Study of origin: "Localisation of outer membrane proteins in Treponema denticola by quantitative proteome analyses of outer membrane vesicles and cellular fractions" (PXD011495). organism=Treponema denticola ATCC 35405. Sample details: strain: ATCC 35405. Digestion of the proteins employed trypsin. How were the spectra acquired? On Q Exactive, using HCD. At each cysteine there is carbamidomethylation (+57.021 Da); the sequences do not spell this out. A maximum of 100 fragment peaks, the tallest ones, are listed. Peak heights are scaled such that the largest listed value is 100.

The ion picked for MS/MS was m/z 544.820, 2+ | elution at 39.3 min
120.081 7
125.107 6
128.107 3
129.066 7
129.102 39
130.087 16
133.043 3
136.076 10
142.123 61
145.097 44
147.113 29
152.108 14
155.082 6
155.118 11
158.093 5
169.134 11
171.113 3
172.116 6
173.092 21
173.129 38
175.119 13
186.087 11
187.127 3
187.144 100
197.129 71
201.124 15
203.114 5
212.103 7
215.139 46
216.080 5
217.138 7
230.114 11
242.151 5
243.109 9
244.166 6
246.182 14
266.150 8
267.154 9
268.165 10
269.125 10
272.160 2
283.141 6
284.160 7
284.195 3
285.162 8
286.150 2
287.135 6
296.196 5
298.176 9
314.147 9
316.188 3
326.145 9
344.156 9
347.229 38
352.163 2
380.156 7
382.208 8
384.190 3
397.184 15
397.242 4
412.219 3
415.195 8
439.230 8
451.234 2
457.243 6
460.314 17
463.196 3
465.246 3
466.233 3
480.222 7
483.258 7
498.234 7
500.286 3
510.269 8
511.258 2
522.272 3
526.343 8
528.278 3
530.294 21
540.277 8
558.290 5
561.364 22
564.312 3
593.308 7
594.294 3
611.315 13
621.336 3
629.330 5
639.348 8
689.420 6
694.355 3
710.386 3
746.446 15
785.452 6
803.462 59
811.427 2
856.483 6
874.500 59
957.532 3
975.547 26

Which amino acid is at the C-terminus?
Lysine, written K.

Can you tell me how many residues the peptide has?
Residue count: 11.

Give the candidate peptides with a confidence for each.
1. ITAGGQTLTVK - 99%

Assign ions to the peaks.
147.113 [y1], 246.182 [y2], 347.229 [y3], 460.314 [y4], 561.364 [y5], 689.420 [y6], 746.446 [y7], 803.462 [y8], 874.500 [y9], 975.547 [y10], 215.139 [b2], 528.278 [b6], 629.330 [b7], 129.102 [y1-H2O], 130.087 [y1-NH3], 785.452 [y8-H2O], 856.483 [y9-H2O], 957.532 [y10-H2O], 197.129 [b2-H2O], 268.165 [b3-H2O], 382.208 [b5-H2O], 510.269 [b6-H2O], 611.315 [b7-H2O], 187.144 [a2], 500.286 [a6], 129.066 [int(AG)], 145.097 [int(TA-CO)], 155.082 [int(TA-H2O)], 158.093 [int(GQ-CO)], 173.092 [int(TA)], 173.129 [int(TV-CO)], 186.087 [int(GQ)], 201.124 [int(TV)], 212.103 [int(QT-H2O)], 230.114 [int(QT)], 243.109 [int(GGQ)], 269.125 [int(GQT-H2O)], 287.135 [int(GQT)], 298.176 [int(TLT-H2O)], 314.147 [int(AGGQ)], 316.188 [int(TLT)], 344.156 [int(GGQT)]